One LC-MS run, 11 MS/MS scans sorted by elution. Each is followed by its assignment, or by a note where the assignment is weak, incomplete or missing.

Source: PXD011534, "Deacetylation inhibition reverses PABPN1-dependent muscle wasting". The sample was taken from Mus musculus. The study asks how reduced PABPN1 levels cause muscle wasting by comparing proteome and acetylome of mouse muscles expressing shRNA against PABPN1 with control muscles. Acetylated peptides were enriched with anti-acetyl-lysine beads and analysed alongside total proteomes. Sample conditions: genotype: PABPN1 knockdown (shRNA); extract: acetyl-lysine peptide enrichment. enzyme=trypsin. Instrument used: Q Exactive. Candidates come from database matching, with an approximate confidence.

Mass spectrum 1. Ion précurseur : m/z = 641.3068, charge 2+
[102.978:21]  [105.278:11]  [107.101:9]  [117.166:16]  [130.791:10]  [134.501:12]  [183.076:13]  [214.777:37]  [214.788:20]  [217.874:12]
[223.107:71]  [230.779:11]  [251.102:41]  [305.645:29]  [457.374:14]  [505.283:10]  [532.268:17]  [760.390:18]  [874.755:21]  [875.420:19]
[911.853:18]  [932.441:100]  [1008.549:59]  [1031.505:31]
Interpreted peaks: nothing assigned
Call: no reliable match

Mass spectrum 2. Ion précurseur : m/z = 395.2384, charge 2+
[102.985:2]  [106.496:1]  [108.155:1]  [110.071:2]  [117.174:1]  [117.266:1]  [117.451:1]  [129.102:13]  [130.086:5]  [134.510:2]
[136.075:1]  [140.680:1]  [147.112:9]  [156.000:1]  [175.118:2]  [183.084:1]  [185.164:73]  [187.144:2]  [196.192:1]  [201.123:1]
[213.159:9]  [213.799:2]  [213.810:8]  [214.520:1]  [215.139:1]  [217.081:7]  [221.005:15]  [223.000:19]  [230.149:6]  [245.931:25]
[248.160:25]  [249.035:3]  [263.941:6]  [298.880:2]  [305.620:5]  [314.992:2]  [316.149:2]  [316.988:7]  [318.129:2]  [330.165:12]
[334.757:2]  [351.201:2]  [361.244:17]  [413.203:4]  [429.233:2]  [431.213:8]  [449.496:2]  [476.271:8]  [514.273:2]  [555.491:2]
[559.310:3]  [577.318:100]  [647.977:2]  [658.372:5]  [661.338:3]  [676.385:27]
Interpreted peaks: 147.112 y1, 248.160 y2, 361.244 y3, 476.271 y4, 577.318 y5, 676.385 y6, 213.159 b2, 429.233 b4, 129.102 y1-H2O, 130.086 y1-NH3, 230.149 y2-H2O, 559.310 y5-H2O, 658.372 y6-H2O, 185.164 a2, 187.144 LT-CO internal, 201.123 VT internal, 215.139 LT internal, 217.081 TD internal, 316.149 VTD internal, 330.165 TDL internal, 431.213 TDLT internal
Call: LVTDLTK
Chance of being right: 95%

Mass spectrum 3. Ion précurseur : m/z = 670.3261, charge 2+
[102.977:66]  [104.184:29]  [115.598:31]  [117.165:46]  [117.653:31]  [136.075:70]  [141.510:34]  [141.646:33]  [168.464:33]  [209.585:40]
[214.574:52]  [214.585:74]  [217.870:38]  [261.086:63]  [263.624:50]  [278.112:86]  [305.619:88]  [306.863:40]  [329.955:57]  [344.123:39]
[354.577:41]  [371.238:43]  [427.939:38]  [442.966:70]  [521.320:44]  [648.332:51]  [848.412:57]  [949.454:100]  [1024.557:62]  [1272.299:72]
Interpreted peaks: 949.454 y9, 278.112 b2, 848.412 b7, 261.086 b2-NH3, 136.075 imm. Y
Call: YNLTLENNSGSK
Chance of being right: 80%

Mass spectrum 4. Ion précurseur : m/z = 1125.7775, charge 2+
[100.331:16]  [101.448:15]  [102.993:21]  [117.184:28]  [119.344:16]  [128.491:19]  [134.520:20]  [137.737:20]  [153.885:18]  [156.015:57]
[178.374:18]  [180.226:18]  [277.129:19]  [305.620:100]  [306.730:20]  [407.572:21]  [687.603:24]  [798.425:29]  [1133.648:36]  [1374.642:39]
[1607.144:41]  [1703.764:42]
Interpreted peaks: nothing assigned
Call: unknown

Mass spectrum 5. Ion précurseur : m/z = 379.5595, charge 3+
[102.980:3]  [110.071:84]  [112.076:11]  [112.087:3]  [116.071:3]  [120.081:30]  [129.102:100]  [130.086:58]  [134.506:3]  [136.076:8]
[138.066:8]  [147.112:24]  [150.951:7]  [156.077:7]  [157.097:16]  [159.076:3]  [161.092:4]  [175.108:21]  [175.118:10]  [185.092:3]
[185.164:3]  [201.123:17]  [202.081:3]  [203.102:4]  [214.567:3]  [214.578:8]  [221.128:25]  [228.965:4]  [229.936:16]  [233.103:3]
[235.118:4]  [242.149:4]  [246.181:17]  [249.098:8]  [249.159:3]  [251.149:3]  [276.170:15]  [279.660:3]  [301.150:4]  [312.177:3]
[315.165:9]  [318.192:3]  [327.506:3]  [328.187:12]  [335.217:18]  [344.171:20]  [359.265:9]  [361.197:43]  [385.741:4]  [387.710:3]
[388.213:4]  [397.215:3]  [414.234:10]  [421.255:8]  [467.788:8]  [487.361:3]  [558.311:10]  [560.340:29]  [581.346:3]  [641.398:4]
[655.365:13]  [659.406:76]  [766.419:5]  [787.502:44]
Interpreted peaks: 147.112 y1, 246.181 y2, 359.265 y3, 560.340 y5, 659.406 y6, 787.502 y7, 467.788 y8++, 203.102 b2, 129.102 y1-H2O, 130.086 y1-NH3, 641.398 y6-H2O, 385.741 y7-NH3++, 185.092 b2-H2O, 175.108 a2, 301.150 VSN internal, 315.165 SNL internal, 414.234 VSNL internal, 120.081 imm. F
Call: TTFKVSNLVK
Chance of being right: 99%

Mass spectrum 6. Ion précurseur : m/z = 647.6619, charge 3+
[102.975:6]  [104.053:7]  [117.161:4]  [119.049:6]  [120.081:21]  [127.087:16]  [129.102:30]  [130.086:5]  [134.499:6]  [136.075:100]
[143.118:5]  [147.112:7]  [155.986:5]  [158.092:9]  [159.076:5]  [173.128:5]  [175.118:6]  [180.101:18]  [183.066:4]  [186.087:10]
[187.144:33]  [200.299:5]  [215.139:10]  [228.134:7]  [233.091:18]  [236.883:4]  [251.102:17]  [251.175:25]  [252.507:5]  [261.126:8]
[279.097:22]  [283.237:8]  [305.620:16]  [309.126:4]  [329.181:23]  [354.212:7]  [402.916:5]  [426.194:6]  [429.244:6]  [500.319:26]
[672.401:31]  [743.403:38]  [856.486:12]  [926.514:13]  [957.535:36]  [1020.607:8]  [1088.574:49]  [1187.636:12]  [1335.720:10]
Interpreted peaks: 147.112 y1, 500.319 y5, 743.403 y7, 856.486 y8, 957.535 y9, 1088.574 y10, 1187.636 y11, 279.097 b2, 129.102 y1-H2O, 130.086 y1-NH3, 251.102 a2, 159.076 TG internal, 187.144 TI-CO internal, 215.139 TI internal, 228.134 GK(ac) internal, 329.181 TGK(ac) internal, 354.212 PAGK internal, 104.053 imm. M, 120.081 imm. F, 136.075 imm. Y, 143.118 imm. K(ac)
Call: YDTGK(ac)FVMTIENPAGKK
Chance of being right: 99%

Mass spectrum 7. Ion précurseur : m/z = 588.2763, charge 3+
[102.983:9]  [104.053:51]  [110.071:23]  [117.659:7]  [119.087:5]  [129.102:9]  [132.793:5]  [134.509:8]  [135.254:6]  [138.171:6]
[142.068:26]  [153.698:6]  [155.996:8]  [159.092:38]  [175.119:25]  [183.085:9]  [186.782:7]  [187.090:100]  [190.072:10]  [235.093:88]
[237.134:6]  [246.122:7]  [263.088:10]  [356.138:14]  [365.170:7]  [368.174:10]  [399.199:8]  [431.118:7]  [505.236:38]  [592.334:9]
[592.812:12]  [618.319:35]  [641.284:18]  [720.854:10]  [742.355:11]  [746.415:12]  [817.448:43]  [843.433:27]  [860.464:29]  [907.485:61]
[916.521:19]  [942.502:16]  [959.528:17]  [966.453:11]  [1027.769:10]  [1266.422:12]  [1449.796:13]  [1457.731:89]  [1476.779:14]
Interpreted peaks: nothing assigned
Call: no reliable match

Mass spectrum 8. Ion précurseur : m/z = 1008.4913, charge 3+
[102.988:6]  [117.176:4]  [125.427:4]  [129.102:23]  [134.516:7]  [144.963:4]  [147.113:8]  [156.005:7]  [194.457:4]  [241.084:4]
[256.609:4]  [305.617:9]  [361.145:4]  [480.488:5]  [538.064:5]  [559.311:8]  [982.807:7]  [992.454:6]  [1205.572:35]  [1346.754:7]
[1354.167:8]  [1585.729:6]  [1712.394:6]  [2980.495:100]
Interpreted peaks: nothing assigned
Call: no confident match

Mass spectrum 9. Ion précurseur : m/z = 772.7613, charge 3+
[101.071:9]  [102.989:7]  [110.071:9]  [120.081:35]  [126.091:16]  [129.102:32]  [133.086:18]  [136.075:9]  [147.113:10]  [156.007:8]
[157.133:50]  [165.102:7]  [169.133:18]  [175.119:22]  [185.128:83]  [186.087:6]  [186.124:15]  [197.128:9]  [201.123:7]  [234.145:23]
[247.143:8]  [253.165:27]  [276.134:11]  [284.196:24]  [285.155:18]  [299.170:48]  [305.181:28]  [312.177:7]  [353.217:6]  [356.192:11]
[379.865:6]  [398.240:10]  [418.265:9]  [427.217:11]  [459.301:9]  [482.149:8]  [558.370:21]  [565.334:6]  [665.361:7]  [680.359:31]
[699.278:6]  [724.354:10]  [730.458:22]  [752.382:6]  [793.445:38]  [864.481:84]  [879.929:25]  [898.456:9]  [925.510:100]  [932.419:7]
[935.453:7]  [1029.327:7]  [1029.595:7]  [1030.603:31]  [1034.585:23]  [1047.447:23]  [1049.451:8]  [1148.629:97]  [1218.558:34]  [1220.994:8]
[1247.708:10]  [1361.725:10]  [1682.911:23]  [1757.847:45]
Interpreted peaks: nothing assigned
Call: unidentified

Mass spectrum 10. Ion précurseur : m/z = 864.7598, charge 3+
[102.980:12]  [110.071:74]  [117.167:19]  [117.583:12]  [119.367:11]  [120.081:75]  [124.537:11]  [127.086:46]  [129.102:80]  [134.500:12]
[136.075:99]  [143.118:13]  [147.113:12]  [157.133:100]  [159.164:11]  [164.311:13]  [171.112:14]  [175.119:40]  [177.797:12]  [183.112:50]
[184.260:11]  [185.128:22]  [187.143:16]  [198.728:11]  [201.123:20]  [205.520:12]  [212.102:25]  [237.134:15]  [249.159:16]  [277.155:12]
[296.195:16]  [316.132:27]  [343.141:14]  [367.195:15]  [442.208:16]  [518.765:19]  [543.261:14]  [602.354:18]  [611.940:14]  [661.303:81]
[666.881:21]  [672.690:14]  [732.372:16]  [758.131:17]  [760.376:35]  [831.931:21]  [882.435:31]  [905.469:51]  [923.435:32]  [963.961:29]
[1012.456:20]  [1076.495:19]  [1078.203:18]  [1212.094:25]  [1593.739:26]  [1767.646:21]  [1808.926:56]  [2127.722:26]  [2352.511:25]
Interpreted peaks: nothing assigned
Call: unidentified

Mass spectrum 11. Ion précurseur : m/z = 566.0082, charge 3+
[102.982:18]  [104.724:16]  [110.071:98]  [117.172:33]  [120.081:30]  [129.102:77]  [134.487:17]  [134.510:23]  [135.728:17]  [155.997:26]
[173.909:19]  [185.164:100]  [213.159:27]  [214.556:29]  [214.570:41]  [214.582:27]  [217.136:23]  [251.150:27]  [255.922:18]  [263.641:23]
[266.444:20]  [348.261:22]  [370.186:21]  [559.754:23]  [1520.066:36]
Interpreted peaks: nothing assigned
Call: unidentified